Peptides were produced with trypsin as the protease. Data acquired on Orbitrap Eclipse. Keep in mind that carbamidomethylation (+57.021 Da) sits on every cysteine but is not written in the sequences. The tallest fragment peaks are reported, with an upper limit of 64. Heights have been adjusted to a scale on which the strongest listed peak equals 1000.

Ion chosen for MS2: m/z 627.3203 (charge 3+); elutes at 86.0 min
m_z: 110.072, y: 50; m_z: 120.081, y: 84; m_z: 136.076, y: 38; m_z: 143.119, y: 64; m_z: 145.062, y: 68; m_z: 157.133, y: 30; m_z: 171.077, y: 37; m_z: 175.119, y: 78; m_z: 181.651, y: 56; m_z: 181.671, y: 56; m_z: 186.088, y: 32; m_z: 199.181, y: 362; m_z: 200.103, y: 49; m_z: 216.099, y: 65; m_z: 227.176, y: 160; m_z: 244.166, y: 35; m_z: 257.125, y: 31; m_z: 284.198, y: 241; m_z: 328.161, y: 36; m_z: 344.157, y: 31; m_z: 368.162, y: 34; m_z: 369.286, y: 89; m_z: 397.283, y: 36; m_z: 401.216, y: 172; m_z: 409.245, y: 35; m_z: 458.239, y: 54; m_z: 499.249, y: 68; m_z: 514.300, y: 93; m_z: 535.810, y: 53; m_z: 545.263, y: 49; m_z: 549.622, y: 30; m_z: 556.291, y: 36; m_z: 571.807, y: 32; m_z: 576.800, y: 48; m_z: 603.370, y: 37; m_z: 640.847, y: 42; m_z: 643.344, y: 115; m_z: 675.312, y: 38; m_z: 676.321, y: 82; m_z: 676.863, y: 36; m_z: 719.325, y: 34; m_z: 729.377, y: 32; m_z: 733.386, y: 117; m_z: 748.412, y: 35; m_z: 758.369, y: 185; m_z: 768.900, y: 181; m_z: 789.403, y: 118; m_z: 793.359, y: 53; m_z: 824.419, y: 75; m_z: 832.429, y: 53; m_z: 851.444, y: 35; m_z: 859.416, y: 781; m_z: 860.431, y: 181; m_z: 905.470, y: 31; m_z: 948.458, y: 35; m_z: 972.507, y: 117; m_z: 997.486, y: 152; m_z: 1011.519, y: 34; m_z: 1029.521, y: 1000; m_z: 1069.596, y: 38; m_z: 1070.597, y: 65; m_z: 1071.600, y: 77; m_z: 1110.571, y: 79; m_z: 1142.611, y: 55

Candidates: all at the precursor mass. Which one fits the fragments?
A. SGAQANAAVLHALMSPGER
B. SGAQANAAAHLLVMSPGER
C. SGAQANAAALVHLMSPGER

A; SGAQANAAVLHALMSPGER. Per candidate, the matched b and y ions number 15 for A, 10 for B and 11 for C.

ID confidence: 98%
Matched peaks: 175.12: y1; 458.24: y4; 545.26: y5; 676.32: y6; 789.40: y7; 860.43: y8; 997.49: y9; 499.25: y9^2; 1110.57: y10; 640.85: y12^2; 733.39: y14^2; 768.90: y15^2; 145.06: b2; 216.10: b3; 344.16: b4; 824.42: y16-17^2; 257.13: int. GAQ; 284.20: int. AVL; 328.16: int. GAQA; 110.07: immonium H